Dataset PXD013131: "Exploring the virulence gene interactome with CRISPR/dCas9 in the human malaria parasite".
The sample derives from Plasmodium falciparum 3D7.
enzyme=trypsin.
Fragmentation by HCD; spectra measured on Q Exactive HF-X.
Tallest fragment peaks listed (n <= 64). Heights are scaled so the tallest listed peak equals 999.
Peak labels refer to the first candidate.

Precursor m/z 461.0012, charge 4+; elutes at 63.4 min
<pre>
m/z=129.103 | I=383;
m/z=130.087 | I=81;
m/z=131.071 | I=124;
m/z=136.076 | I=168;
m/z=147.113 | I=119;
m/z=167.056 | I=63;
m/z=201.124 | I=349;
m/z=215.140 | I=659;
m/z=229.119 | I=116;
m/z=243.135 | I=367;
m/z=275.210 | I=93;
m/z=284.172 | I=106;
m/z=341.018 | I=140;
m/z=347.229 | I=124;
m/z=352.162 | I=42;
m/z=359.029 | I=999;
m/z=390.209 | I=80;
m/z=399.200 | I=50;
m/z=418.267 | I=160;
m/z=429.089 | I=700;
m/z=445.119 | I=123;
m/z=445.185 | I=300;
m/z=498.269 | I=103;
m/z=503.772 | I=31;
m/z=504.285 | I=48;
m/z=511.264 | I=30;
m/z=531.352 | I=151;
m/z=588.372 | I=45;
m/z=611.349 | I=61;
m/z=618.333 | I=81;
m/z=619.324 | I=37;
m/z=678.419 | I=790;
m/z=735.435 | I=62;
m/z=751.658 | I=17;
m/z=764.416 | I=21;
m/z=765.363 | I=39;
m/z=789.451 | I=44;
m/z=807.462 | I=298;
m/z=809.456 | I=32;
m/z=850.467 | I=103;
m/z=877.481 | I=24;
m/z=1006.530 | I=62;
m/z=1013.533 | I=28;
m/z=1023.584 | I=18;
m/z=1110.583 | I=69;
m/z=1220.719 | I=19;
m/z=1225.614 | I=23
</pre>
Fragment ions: 147.113 y(1) +K | 275.210 y(2) +K | 588.372 y(5) +EAI | 735.435 y(6) +F | 850.467 y(7) +D | 1013.533 y(8) +Y | 1110.583 y(9) +P | 229.119 b(2) +ID | 129.103 y(1)-H2O | 130.087 y(1)-NH3 | 498.269 y(8)-H2O++ | 201.124 a(2) | 136.076 immonium Y
Leading candidate: IDLFKNPYDFEAIKK (99%)
Cleavages seen: 8 of 14
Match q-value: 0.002
Protein's organism: Plasmodium falciparum
Likely co-fragmented peptide: LEFLASLK [z=2] - 243.135 b(2) | 347.229 y(3) | 418.267 y(4) | 531.352 y(5) | 678.419 y(6) | 807.462 y(7)